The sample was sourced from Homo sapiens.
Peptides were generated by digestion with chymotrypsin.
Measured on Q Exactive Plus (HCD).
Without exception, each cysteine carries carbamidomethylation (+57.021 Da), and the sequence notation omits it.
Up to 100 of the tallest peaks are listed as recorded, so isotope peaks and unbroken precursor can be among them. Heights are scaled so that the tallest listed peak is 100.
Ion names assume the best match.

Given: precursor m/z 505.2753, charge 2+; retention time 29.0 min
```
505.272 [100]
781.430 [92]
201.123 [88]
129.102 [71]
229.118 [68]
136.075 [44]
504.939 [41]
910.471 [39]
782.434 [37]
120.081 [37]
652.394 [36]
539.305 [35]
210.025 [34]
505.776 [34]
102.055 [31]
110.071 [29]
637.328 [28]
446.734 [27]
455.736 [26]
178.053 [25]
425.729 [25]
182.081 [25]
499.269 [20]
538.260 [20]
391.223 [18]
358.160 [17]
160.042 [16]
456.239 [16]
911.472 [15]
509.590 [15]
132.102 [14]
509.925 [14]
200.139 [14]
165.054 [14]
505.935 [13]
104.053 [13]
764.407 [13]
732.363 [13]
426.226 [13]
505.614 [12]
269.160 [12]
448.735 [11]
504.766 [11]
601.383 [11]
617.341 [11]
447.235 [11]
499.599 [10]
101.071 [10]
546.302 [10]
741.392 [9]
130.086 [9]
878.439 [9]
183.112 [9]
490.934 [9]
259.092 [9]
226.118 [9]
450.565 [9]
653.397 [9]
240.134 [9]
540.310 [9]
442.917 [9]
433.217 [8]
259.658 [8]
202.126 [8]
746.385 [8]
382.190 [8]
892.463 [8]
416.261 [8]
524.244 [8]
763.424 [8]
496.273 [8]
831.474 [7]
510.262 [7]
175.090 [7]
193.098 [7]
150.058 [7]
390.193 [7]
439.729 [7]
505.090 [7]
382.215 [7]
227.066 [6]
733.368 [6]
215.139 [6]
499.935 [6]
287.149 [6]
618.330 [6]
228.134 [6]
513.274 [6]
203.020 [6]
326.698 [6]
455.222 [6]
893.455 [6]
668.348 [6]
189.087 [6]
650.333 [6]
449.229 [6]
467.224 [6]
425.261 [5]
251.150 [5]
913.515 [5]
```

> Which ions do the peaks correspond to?
505.272: p^2
781.430: y6
201.123: a2
229.118: b2
910.471: y7
782.434: y6+i
652.394: y5
539.305: y4
505.776: p^2+i
102.055: Imm-E
110.071: Imm-H
446.734: y7-H2O^2
455.736: y7^2
391.223: y6^2
358.160: b3
456.239: y7^2+i
911.472: y7+i
132.102: y1
200.139: int(LN-CO)
764.407: y6-NH3
269.160: y2
447.235: y7-H2O^2+i
741.392: b6
878.439: b7
259.092: int(EE)
653.397: y5+i
540.310: y4+i
202.126: a2+i
892.463: y7-H2O
763.424: y6-H2O
496.273: p-H2O^2
439.729: b7^2
382.215: y6-H2O^2
228.134: int(LN)
513.274: int(ELNR)
326.698: y5^2
425.261: y3
251.150: y2-H2O

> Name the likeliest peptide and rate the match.
VEELNRHL, 99%